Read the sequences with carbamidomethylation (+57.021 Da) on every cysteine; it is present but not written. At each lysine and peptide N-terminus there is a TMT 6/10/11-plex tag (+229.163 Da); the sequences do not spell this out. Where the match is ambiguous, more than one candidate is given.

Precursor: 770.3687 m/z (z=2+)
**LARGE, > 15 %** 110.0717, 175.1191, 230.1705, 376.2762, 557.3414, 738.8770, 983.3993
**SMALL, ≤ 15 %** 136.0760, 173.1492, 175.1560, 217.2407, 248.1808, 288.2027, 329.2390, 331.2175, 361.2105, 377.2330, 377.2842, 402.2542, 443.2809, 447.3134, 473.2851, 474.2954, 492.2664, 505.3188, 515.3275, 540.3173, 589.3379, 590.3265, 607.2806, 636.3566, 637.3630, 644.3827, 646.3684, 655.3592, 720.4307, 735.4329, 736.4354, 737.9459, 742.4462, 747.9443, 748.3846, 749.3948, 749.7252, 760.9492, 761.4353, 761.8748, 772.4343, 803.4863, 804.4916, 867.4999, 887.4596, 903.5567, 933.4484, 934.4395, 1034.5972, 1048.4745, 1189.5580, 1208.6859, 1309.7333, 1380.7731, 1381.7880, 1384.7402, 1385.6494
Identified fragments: y_5 557.3414; b_6 983.3993; whole tag 230.1705; y_1 175.1191; b_2 492.2664; y_8 933.4484; y_9 1048.4745; y_5-NH3 540.3173
Sequence: FDDCTDPLATR
Estimated probability: 95%
Molecular formula: C62[13C]4H103N16[15N]O23S
Calculated monoisotopic mass: 1538.7238 Da
Mass error: -0.6 ppm
Intensity explained: 41%
Cleavages seen: 4 of 10
Source protein: Probable ATP-dependent RNA helicase DHX35 (Dhx35, A0A0G2JTM6)
Protein positions: 138-148
Protein's organism: Rattus norvegicus
Measured neutral mass: 1538.723 Da
Residues whose order the peaks leave open: F1-D2, C4-D6, P7-T10

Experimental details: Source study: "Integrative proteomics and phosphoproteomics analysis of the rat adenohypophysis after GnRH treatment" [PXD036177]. The origin of the sample is Rattus norvegicus. Recorded for this sample: material: adenohypophysis; multiplexed conditions: negative control and GnRH (gonadorelin) treated. Proteins were cut into peptides with trypsin. Peptides were fragmented with HCD and the spectra were recorded on Q Exactive HF.